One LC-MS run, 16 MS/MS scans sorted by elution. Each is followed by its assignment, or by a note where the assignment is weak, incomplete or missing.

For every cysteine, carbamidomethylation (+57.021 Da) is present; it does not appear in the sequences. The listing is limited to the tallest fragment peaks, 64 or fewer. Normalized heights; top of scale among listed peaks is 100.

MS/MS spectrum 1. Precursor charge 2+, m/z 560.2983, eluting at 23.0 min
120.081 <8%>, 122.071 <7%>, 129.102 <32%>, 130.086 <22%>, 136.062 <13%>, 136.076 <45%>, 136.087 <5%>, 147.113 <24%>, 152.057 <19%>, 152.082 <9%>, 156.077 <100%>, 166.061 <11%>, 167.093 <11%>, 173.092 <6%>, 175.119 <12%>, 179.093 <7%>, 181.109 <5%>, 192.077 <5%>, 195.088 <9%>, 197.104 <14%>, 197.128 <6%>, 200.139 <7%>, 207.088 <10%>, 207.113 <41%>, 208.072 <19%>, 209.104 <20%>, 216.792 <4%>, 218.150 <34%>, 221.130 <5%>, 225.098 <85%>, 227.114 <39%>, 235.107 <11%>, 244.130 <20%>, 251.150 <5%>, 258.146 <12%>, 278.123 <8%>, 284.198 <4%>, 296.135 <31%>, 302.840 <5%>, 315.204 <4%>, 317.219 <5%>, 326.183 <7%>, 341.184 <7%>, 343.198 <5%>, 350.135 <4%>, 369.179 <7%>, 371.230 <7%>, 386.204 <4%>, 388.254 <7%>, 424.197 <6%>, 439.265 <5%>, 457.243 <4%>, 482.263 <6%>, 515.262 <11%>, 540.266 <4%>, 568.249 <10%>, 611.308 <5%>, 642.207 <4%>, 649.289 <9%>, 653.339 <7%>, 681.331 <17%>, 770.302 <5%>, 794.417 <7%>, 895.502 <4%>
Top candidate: SHAQSGILVAH [99%]
Calculated mass: 1118.5833 Da | Order taken from the database: S1-H2, S5-G6
Interpreted peaks: y1 156.077; b2 225.098; y2 227.114; b3 296.135; y2-H2O 209.104; b7 681.331; a2 197.104; internal SGI 258.146; b2-H2O 207.088; b6 568.249; b3-H2O 278.123; b8 794.417; y3 326.183; a7 653.339; internal SGIL 371.230; b4 424.197; y4 439.265; internal QSGI 386.204; y9 895.502; internal GIL 284.198

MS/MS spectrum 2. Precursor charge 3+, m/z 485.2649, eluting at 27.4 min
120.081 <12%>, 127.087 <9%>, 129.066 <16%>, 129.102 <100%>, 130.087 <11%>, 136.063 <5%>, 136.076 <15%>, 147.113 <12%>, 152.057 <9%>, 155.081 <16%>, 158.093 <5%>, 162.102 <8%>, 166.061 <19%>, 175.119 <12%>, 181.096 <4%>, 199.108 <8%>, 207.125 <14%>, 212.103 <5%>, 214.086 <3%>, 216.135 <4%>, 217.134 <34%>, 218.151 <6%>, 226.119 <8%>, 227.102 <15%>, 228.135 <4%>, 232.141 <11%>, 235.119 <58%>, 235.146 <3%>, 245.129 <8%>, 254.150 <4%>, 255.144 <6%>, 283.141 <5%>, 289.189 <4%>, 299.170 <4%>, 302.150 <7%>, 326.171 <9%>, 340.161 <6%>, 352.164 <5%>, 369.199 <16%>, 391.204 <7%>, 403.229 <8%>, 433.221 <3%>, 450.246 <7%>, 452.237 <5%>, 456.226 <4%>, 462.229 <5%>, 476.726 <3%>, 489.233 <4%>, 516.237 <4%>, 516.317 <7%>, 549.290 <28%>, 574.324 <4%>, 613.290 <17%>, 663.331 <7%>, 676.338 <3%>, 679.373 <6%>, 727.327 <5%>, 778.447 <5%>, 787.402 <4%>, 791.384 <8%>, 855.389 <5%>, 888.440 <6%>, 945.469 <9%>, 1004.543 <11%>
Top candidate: SKPHPEVYLNAAK [99%]
Calculated mass: 1452.7725 Da | Order taken from the database: S1-K2, P3-H4, P5-E6
Interpreted peaks: y1-H2O 129.102; immonium Y 136.076; y1 147.113; y1-NH3 130.087; y9 1004.543; b2-NH3 199.108; y4 403.229; y5 516.317; b4 450.246; y6 679.373; y2 218.151; y7 778.447; b2 216.135; y3 289.189; b6 676.338; b4-NH3 433.221

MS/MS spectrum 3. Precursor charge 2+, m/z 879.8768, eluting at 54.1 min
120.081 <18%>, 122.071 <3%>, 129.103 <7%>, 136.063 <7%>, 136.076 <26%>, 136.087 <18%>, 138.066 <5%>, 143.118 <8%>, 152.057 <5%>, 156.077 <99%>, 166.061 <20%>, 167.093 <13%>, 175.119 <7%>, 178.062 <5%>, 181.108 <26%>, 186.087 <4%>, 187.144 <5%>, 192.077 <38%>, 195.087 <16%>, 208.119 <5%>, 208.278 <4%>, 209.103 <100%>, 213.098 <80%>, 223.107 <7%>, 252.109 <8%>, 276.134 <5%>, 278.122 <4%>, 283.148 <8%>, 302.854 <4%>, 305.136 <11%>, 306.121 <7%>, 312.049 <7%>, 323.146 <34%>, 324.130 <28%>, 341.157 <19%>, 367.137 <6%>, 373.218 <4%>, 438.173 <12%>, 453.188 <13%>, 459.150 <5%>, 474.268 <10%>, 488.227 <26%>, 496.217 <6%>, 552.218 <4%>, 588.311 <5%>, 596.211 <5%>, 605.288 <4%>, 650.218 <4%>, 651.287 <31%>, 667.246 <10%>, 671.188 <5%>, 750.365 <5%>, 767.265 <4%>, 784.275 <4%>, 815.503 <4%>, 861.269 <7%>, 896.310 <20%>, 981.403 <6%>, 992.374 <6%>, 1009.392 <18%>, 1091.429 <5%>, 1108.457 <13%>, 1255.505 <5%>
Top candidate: AHNDNDGGDLVYFQGH [99%]
Calculated mass: 1757.7394 Da | Order taken from the database: A1-H2, G7-D9
Interpreted peaks: b2 209.103; y1 156.077; y2 213.098; b3 323.146; y5 651.287; y3-NH3 324.130; immonium Y 136.076; a2 181.108; y4 488.227; b9 896.310; y3 341.157; b10 1009.392; immonium F 120.081; y2-H2O 195.087; b11 1108.457; b4 438.173; b3-H2O 305.136; b6 667.246; internal HN 252.109; b3-NH3 306.121; b10-NH3 992.374; internal YFQG 496.217; internal HND 367.137; a10 981.403; internal FQ 276.134; y1-H2O 138.066; y6 750.365; internal NDND 459.150; b11-NH3 1091.429; b5 552.218; b6-NH3 650.218; internal QG 186.087

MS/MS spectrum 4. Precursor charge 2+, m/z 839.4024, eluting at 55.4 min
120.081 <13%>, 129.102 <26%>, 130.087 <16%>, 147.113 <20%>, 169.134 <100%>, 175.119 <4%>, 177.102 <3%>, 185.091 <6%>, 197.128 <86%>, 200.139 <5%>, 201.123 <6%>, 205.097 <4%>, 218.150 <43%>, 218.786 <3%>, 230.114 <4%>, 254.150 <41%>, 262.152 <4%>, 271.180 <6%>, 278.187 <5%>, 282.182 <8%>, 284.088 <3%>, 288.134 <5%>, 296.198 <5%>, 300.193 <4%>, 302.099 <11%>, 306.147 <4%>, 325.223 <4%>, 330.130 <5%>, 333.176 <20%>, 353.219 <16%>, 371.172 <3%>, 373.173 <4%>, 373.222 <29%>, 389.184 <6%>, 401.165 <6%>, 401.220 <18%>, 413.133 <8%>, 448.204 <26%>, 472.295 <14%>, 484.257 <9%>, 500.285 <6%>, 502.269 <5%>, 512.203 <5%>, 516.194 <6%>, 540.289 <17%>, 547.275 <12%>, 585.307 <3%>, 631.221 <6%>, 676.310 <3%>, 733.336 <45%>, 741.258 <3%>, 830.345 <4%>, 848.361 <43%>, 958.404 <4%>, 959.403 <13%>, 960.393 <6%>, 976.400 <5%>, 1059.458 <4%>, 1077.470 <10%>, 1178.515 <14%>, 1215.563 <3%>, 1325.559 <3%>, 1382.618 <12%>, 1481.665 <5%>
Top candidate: VPVGFTTQN[+0.9840]GEVDDAK [99%]
Calculated mass: 1676.7893 Da | Order taken from the database: V1-P2, T7-Q8
Interpreted peaks: a2 169.134; b2 197.128; y7 733.336; y2 218.150; y8 848.361; internal PVG 254.150; y4 448.204; y1-H2O 129.102; y1 147.113; y3 333.176; internal PVGF 401.220; y1-NH3 130.087; b4 353.219; y11 1178.515; a5 472.295; immonium F 120.081; y9-NH3 959.403; y5 547.275; y13 1382.618; internal N[+0.9840]GE 302.099; y10 1077.470; internal N[+0.9840]GEV 401.165; b5 500.285; y2-NH3 201.123; internal VDD 330.130; y14 1481.665; internal PVGFT 502.269; y2-H2O 200.139; b3-H2O 278.187; internal GFT-H2O 288.134; b3 296.198; internal TQ 230.114; internal GFT 306.147; a4 325.223; y8-H2O 830.345; y9-H2O 958.404; internal GF 205.097; y10-H2O 1059.458; internal GF-CO 177.102; internal N[+0.9840]GE-H2O 284.088; y6 676.310

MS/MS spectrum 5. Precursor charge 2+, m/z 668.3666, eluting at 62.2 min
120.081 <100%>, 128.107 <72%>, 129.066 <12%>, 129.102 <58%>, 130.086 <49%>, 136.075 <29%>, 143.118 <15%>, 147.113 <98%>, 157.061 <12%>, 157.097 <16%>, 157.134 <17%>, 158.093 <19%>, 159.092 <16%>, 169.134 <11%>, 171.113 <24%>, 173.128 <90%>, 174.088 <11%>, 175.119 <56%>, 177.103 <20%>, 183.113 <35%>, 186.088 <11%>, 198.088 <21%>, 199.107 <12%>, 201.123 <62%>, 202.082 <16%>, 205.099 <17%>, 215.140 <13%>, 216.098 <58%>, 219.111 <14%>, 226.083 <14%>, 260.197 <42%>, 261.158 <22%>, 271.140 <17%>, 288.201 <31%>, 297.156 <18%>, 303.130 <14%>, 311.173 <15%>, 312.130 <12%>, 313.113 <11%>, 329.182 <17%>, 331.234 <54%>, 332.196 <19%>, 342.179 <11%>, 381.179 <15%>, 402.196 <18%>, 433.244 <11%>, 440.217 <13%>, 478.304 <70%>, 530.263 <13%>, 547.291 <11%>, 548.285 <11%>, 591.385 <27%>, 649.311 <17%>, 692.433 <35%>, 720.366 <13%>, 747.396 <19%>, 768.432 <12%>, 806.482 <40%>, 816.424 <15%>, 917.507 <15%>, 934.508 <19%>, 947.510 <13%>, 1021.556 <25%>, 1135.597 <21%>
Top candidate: VTNSQNTLFAIK [99%]
Calculated mass: 1334.7194 Da | Order taken from the database: V1-T2
Interpreted peaks: immonium F 120.081; y1 147.113; a2 173.128; y4 478.304; b2 201.123; y1-H2O 129.102; internal TN 216.098; y3 331.234; y1-NH3 130.086; y2 260.197; y7 806.482; b2-H2O 183.113; y6 692.433; y5 591.385; y9 1021.556; internal LF 261.158; internal TN-H2O 198.088; y10 1135.597; internal LFA 332.196; b3-H2O 297.156; b4 402.196; internal NTL 329.182; internal NS 202.082; internal NTL-H2O 311.173; y8-NH3 917.507; internal FA 219.111; internal TNS 303.130; internal TL 215.140; b5 530.263; internal NS-CO 174.088; internal TLFA 433.244

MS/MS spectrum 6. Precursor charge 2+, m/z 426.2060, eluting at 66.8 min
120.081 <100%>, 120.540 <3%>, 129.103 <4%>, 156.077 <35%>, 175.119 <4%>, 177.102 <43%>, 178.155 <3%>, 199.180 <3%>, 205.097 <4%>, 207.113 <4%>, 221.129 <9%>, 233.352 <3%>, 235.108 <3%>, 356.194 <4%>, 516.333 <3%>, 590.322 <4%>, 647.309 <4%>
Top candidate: no reliable match

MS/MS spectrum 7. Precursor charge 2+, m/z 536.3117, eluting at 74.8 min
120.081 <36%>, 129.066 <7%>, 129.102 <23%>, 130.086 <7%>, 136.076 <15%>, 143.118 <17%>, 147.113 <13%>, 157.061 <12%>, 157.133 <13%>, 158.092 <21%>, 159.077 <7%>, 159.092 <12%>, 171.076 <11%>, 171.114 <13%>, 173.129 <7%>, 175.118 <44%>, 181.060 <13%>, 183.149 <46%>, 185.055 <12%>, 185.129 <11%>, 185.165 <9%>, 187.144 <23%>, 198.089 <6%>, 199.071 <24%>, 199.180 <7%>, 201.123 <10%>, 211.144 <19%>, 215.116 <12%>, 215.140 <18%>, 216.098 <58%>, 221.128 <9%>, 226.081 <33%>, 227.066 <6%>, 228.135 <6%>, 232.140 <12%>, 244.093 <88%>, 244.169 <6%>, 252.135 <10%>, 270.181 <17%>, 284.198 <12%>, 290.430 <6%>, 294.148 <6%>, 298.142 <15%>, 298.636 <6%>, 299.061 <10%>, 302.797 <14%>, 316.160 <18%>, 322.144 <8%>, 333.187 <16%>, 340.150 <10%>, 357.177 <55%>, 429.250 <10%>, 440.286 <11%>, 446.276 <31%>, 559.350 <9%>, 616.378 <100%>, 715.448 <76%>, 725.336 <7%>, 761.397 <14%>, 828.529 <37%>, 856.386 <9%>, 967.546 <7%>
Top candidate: NELVGIITGR [99%]
Calculated mass: 1070.6084 Da | Order taken from the database: N1-E2
Interpreted peaks: y6 616.378; b2 244.093; y7 715.448; a2 216.098; b3 357.177; y1 175.118; y8 828.529; b2-H2O 226.081; y4 446.276; internal IT-CO 187.144; y1-NH3 158.092; internal IT 215.140; y3-NH3 316.160; internal LVG 270.181; internal GI-CO 143.118; y3 333.187; internal GI 171.114; y2 232.140; y2-NH3 215.116; internal GII 284.198; b3-NH3 340.150; y4-NH3 429.250; y5 559.350; internal TG 159.077; b2-NH3 227.066

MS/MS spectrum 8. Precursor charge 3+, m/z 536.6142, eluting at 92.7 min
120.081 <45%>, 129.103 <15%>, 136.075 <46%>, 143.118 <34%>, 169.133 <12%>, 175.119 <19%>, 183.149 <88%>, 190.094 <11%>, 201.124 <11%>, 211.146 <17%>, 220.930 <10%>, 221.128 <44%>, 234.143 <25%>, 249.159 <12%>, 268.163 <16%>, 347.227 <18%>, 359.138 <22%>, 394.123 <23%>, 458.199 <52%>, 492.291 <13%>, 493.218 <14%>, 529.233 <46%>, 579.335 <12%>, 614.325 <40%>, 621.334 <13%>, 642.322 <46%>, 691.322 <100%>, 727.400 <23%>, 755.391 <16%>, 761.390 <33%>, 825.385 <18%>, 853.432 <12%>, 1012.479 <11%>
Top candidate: RGEDALIIYDDLSK [90%]
Calculated mass: 1606.8203 Da | Order taken from the database: R1-D4, I8-D11, S13-K14
Interpreted peaks: b4 458.199; immonium Y 136.075; b6 642.322; b5 529.233; a6 614.325; y2 234.143; internal YDD 394.123; y3 347.227; b7 755.391; y1-H2O 129.103; y7 853.432

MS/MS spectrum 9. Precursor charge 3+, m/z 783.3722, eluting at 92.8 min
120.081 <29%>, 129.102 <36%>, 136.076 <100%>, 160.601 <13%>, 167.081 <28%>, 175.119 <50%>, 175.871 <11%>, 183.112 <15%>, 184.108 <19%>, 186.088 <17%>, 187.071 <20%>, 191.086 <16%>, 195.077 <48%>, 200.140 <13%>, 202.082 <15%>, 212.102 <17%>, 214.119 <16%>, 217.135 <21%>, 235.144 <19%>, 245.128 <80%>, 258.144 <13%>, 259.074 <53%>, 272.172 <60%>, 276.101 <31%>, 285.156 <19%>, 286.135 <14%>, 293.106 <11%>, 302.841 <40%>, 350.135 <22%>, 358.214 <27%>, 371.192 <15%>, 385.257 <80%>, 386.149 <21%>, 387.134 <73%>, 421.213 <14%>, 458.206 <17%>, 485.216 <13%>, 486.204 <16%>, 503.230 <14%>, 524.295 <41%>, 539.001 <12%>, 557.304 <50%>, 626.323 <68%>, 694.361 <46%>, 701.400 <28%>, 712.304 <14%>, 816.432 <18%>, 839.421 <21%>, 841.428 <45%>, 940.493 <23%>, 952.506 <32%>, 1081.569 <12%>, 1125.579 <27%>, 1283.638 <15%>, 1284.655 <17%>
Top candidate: QM[+15.9949]QVGEYVNSAGQVFHGDIPR [99%]
Calculated mass: 2347.1015 Da | Order taken from the database: Q1-M2, Q3-V4, G5-N9, S10-A11, G12-Q13, G17-D18
Interpreted peaks: immonium Y 136.076; y3 385.257; b3-NH3 387.134; y2 272.172; b2-NH3 259.074; y1 175.119; y5 557.304; y6 694.361; y7 841.428; b2 276.101; immonium F 120.081; y10 1125.579; y8 940.493; internal GEY 350.135; b3-H2O 386.149; internal GE 187.071; internal QVG 285.156; internal GQ 186.088; b2-CH4SO 212.102; b4-NH3 486.204; internal VN 214.119; y12 1283.638; internal NS 202.082; y7++ 421.213; b4 503.230; b4-H2O 485.216

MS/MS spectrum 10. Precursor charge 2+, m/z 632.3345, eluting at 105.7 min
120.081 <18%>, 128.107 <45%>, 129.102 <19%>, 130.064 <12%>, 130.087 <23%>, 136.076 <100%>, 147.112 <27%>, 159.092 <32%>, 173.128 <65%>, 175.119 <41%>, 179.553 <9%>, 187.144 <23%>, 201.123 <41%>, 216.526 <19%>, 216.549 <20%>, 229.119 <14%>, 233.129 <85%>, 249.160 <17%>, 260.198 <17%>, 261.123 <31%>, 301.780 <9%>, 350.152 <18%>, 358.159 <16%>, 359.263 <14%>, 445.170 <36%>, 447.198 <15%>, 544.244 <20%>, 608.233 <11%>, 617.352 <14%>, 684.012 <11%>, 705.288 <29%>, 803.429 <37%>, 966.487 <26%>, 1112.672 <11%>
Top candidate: VTPYWEEVIK [99%]
Calculated mass: 1262.6547 Da | Order taken from the database: V1-T2
Interpreted peaks: immonium Y 136.076; internal PY-CO 233.129; a2 173.128; b2 201.123; y6 803.429; internal WEE 445.170; immonium W 159.092; internal PY 261.123; internal PYWEE 705.288; y1 147.112; y7 966.487; y1-NH3 130.087; y1-H2O 129.102; internal YW 350.152; y2 260.198; internal EEV 358.159; y3 359.263; internal EV 229.119; y5 617.352; internal YWEE 608.233

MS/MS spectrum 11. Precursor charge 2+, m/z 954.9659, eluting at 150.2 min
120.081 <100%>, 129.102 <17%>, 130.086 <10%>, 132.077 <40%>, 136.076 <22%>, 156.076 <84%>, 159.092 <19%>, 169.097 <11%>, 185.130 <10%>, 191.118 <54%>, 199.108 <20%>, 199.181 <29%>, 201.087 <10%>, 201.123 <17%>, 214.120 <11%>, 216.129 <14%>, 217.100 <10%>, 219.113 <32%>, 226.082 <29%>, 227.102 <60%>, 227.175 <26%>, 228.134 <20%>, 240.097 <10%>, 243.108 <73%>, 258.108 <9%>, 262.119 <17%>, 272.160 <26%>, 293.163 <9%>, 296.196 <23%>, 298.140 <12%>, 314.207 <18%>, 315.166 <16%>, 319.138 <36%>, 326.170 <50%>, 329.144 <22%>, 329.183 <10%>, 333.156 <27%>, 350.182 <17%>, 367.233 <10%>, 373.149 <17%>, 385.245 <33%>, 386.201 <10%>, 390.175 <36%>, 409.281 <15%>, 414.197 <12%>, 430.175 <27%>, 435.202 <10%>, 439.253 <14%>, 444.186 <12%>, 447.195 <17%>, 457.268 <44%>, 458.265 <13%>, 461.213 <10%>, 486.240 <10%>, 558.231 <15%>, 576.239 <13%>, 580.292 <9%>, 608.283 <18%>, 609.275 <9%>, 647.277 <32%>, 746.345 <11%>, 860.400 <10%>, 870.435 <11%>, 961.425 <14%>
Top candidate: AFNQFLNLTNVAEQYH [99%]
Calculated mass: 1907.9166 Da | Order taken from the database: A1-F2, L6-L8
Interpreted peaks: immonium F 120.081; y1 156.076; a2 191.118; internal FNQ 390.175; y2 319.138; y5 647.277; b2 219.113; y3-NH3 430.175; b3 333.156; immonium Y 136.076; internal AEQ 329.144; b5 608.283; y3 447.195; internal TNV 315.166; y4-H2O 558.231; y8 961.425; y4 576.239; b4-NH3 444.186; internal NVAE 414.197; y6 746.345; internal NLT 329.183; b4 461.213; y7 860.400; internal TNVA 386.201

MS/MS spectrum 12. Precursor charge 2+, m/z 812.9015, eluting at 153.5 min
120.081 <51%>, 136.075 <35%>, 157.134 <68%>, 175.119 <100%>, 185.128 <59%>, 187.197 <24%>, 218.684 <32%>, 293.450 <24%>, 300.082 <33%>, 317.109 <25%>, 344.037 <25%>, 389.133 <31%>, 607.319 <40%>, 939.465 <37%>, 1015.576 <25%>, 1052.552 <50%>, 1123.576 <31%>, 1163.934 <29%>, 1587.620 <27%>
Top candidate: ALDDSALQGFFGIDR [90%]
Calculated mass: 1623.7893 Da | Order taken from the database: A1-L2, D3-S5, Q8-F10, F11-D14
Interpreted peaks: y1 175.119; a2 157.134; b2 185.128; immonium F 120.081; y9 1052.552; y5 607.319; y8 939.465; y10 1123.576

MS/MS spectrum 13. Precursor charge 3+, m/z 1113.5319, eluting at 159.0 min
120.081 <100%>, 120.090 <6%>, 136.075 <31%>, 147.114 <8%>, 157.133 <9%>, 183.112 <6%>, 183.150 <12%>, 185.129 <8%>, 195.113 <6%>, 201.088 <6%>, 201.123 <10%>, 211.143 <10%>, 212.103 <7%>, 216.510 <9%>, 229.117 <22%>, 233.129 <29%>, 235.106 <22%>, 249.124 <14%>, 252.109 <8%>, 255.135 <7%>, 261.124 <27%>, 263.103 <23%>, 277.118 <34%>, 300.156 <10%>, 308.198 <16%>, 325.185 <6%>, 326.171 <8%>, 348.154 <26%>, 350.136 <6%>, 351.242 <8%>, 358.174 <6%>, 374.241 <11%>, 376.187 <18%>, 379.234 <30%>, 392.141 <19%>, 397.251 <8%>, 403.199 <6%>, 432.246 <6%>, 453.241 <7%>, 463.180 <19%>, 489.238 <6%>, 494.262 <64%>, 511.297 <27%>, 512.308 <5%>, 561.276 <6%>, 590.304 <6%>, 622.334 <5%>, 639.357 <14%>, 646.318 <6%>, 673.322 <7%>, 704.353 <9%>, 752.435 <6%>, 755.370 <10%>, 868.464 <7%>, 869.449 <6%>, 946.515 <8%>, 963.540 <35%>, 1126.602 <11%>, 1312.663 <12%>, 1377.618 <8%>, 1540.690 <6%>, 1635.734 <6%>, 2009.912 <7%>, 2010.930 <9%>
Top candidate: LDFEAPYPPLAN[+0.9840]GGFICYGEYPNLQHNLK [90%]
Calculated mass: 3337.5754 Da | Order taken from the database: L1-D2, E4-P6, Y7-I16, C17-Y18, G19-E20, P22-N23, N27-L28
Interpreted peaks: immonium F 120.081; internal PPLAN[+0.9840] 494.262; y8 963.540; immonium Y 136.075; internal PPLA 379.234; y4 511.297; internal FEA 348.154; b2 229.117; internal DFEA 463.180; b3 376.187; internal PPL 308.198; y5 639.357; y11 1312.663; y3 374.241; y9 1126.602; a2 201.123; internal LAN[+0.9840] 300.156; b18-NH3 isotope 2010.930; internal PNLQHN 704.353; y1 147.114; y8-NH3 946.515; b6 673.322; b18-NH3 2009.912; y6 752.435; y13 1635.734; b3-H2O 358.174; internal PNL 325.185; internal YGE 350.136; internal PNLQH 590.304; y5-NH3 622.334

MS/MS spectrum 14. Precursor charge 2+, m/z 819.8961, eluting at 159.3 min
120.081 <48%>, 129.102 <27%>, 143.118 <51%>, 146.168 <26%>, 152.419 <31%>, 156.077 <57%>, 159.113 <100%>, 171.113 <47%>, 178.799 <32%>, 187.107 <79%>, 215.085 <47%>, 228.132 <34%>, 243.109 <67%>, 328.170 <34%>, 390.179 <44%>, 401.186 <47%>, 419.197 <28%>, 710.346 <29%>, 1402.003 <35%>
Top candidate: SVMTLFSGPTDIFSH [90%]
Calculated mass: 1637.7759 Da | Order taken from the database: S1-V2, M3-T4, L5-I12
Interpreted peaks: a2 159.113; b2 187.107; y2 243.109; y1 156.077; immonium F 120.081; b4-H2O 401.186; y3 390.179; b4 419.197

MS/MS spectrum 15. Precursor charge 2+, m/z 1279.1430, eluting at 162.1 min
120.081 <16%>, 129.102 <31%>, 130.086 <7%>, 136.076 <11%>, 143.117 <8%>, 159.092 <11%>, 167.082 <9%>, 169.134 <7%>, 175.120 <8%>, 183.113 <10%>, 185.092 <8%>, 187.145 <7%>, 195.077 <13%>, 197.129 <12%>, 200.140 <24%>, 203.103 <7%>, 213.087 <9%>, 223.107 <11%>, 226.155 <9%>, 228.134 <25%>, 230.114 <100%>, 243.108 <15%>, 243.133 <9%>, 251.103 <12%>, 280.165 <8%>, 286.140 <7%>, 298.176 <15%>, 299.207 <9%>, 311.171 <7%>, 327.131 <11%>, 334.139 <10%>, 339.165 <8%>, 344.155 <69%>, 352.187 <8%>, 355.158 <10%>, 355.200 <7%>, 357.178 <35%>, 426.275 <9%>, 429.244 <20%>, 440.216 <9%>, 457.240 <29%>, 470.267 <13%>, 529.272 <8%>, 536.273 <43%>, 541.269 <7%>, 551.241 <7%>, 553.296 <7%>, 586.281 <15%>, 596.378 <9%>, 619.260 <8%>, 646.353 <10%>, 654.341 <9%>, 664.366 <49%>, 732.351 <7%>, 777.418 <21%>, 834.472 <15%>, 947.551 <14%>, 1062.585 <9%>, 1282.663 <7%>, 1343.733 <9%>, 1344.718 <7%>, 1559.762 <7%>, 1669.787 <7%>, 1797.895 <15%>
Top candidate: TQNIELTAQYDFADLGIKPSLGY [90%]
Calculated mass: 2556.2748 Da | Order taken from the database: T1-Q2, L6-A13, G16-I17, P19-S20, L21-Y23
Interpreted peaks: b2 230.114; b3 344.155; y6 664.366; y5 536.273; internal NIE 357.178; b4 457.240; internal NI 228.134; internal NI-CO 200.140; a4 429.244; immonium F 120.081; b5 586.281; internal QN 243.108; y8 834.472; internal PSL 298.176; y9 947.551; b3-NH3 327.131; immonium Y 136.076; y6-H2O 646.353; internal DFA 334.139; b4-NH3 440.216; internal PS-H2O 167.082; internal IE 243.133; internal KP 226.155; b2-NH3 213.087; internal GIK 299.207; y10 1062.585; internal PS 185.092; internal PSL-H2O 280.165; y3 352.187; internal NIE-H2O 339.165; internal PSLG 355.200; internal DLG 286.140

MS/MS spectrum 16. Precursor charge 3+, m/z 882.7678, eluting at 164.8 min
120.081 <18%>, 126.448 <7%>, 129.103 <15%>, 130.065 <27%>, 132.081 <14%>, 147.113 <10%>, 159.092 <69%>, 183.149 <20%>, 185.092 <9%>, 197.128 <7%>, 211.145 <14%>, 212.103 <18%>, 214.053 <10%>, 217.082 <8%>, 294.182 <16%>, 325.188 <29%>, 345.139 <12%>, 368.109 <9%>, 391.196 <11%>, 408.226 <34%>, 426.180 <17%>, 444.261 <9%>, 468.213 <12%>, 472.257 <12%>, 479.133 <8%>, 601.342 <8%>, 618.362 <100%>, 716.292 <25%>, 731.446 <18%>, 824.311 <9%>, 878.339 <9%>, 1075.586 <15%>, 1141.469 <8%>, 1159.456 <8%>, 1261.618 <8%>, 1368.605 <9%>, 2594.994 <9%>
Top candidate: TM[+15.9949]GPSPEPNMTILWSEQLPINFK [85%]
Calculated mass: 2645.2869 Da | Order taken from the database: T1-E7, P8-W14, S15-Q17, P19-I20
Interpreted peaks: y5 618.362; immonium W 159.092; y3 408.226; internal PIN 325.188; b7 716.292; internal LP-CO 183.149; internal PN 212.103; immonium F 120.081; y6 731.446; y2 294.182; y9 1075.586; y1-H2O 129.103; internal LP 211.145; internal PINF 472.257; internal SEQ 345.139; y3-NH3 391.196; y1 147.113; b13-NH3 1368.605; b2-CH4SO 185.092; internal SE 217.082; b11-H2O 1141.469; y5-NH3 601.342

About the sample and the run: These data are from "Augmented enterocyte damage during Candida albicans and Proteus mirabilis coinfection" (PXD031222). Species listed for the study: Candida albicans and Proteus mirabilis HI4320. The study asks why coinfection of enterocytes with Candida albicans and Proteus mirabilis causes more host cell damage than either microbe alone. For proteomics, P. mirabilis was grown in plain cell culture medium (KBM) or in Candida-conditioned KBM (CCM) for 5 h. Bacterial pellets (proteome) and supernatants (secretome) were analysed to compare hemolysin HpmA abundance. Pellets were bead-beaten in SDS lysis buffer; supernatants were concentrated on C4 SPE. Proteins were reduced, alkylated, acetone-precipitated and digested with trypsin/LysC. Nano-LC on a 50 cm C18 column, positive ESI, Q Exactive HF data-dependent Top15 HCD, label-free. The peptides come from proteins digested with trypsin. Data acquired on Q Exactive HF.